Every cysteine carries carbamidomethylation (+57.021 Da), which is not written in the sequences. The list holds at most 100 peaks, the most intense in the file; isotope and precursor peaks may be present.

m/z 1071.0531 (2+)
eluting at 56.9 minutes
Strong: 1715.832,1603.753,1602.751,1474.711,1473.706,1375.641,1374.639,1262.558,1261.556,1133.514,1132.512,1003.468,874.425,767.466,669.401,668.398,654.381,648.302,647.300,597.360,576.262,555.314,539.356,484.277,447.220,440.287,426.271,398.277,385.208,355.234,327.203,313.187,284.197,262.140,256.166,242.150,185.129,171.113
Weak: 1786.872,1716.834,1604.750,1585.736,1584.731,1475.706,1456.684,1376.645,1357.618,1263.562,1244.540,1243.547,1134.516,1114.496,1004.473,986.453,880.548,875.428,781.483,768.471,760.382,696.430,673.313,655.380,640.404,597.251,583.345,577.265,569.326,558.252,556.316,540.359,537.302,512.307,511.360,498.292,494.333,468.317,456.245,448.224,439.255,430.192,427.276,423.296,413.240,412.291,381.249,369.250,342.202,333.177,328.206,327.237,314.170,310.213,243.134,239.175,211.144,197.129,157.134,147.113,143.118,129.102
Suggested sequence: VAIAALEVLEEENLAENADK
Confidence in the match: firm, 99%
Elemental formula: C92H153N23O35 | Theoretical neutral mass: 2140.0899 Da | Mass error: +0.8 ppm | Protein match: Ornithine aminotransferase, mitochondrial (OAT, P04181) | Location: 332-351 | Protein's organism: Homo sapiens | Measured neutral mass: 2140.092 Da | Order taken from the database: V1-A2
Ions assigned:
y1-H2O 129.102
a2 143.118
y1 147.113
internal-AI-CO 157.134
b2 171.113
internal-AI 185.129
internal-LE 243.134
internal-AIA 256.166
y2 262.140
b3 284.197
internal-ALE 314.170
internal-AIAA 327.203
a4 327.237
internal-AIAA M+1 328.206
y3 333.177
internal-LEV 342.202
b4 355.234
internal-IAAL 369.250
internal-AALE 385.208
a5 398.277
internal-ALEV 413.240
b5 426.271
b5 M+1 427.276
y4-NH3 430.192
y4 447.220
y4 M+1 448.224
a6 511.360
b6 539.356
b6 M+1 540.359
y5-H2O 558.252
y5 576.262
y5 M+1 577.265
a7 640.404
y6 647.300
y6 M+1 648.302
b7 668.398
b7 M+1 669.401
y7 760.382
b8 767.466
b8 M+1 768.471
y8 874.425
y8 M+1 875.428
b9 880.548
y9 1003.468
y9 M+1 1004.473
y10-H2O 1114.496
y10 1132.512
y10 M+1 1133.514
y10 M+2 1134.516
y11-H2O 1243.547
y11-H2O M+1 1244.540
y11 1261.556
y11 M+1 1262.558
y11 M+2 1263.562
y12-NH3 1357.618
y12 1374.639
y12 M+1 1375.641
y12 M+2 1376.645
y13-NH3 1456.684
y13 1473.706
y13 M+1 1474.711
y13 M+2 1475.706
y14-H2O 1584.731
y14-H2O M+1 1585.736
y14 1602.751
y14 M+1 1603.753
y14 M+2 1604.750
y15 1715.832
y15 M+1 1716.834
y16 1786.872

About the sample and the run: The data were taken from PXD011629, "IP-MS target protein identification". Experimental condition: material: SDS-PAGE gel band of immunoprecipitate; treatment: immunoprecipitation with monoclonal antibody; extract: antibody pull-down, in-gel digest. Peptides were generated by digestion with trypsin. These are HCD spectra.